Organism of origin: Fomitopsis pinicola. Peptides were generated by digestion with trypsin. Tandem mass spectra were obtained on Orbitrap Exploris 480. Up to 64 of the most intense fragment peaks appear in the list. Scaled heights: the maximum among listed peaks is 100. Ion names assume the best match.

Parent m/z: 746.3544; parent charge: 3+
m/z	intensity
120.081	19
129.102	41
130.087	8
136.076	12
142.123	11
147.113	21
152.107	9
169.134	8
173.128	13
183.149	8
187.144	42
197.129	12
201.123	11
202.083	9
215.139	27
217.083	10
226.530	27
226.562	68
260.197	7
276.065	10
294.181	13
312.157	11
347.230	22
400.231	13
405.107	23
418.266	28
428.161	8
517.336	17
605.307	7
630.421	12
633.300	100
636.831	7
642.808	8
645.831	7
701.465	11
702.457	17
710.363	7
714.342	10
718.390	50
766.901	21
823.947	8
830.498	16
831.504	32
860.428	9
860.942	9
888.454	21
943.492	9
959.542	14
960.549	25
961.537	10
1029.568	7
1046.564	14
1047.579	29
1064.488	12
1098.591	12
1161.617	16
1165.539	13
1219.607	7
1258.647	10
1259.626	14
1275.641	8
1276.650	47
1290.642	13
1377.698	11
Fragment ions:
m/z 400.23: y(3)
m/z 943.49: y(8)
m/z 1219.61: y(10)
m/z 1290.64: y(11)
m/z 645.83: y(11)^2+
m/z 860.43: y(16)^2+
m/z 276.07: b(2)
m/z 405.11: b(3)
m/z 120.08: F immonium
Sequence: C(cam)DEISSAALAEFSEQAKPQR
ID confidence: 90%
Also possible: none close
Calculated mass: 2236.0430 Da; Error: -0.7 ppm; Backbone bonds with an ion: 7 of 19; Protein: GB1/RHD3-type G domain-containing protein (SEY1, S8G2Q9); Position in protein: 307-326; Measured neutral mass: 2236.041 Da; Stretches of unproven order: C1-D2, S5-L9, E11-F12, S13-K17, P18-R20
Probably mixed in: LTDNSEEALVASLK, 2+, precursor 745.39. Ions: y(1) 147.11, b(2) 215.14, y(2) 260.20, y(3) 347.23, y(4) 418.27, y(5) 517.34, y(6) 630.42, y(8) 830.50, y(9) 959.54, y(12) 1275.64